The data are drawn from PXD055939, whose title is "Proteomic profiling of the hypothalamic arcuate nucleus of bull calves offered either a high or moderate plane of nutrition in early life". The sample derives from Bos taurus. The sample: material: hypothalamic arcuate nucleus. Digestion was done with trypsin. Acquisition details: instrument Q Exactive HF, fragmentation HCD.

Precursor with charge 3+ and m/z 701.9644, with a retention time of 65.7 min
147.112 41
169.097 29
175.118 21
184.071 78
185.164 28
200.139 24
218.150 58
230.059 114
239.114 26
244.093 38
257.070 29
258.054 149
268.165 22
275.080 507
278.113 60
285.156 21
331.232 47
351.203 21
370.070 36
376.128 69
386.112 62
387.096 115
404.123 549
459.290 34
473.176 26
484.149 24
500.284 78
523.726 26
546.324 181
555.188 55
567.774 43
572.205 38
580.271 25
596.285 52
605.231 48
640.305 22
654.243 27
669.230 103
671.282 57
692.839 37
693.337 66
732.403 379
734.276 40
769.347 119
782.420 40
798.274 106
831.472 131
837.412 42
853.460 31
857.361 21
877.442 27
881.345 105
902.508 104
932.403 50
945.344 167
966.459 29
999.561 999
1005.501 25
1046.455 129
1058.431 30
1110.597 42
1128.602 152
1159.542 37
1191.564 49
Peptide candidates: no confident match